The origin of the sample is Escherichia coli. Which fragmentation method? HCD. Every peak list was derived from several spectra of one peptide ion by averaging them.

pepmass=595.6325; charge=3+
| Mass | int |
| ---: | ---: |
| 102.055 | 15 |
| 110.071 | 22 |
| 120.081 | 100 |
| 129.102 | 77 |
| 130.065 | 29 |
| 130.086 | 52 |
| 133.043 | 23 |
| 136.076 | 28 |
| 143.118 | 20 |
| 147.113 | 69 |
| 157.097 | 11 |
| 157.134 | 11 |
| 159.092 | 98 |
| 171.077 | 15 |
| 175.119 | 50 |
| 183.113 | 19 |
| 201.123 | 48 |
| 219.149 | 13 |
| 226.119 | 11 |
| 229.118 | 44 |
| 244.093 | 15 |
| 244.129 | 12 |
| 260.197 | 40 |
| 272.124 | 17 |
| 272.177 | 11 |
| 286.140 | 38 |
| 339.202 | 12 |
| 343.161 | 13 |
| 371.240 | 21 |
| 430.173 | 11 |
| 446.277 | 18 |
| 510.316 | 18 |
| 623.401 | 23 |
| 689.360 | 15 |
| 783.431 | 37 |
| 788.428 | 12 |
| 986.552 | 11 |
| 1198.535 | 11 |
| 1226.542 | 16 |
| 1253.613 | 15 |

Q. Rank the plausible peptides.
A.
1) IDGVFGDTAVVNEWLK and a sodium ion in place of a proton (+21.982 Da), position not fixed by the fragments [99%]

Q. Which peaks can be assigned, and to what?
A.
120.081  imm(F)
159.092  imm(W)
129.102  y1-H2O
147.113  y1
130.086  y1-NH3
201.123  a2
229.118  b2
260.197  y2
286.140  b3
446.277  y3
272.124  internal-DGV
102.055  imm(E)
244.093  internal-NE
1253.613  y11
689.360  y5
343.161  internal-VNE
788.428  y6
430.173  internal-NEW
157.097  internal-GV

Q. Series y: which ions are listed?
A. y1, y2, y3, y5, y6 and y11.

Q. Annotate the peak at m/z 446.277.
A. The identity of the m/z 446.277 peak is y3: the last 3 residues (WLK), charge 1+.

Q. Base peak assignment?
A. m/z 120.081 corresponds to imm(F), i.e. the immonium ion of phenylalanine.

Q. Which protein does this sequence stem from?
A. ABC transporter arginine-binding protein 1 (artJ, P30860), residues 168 to 183.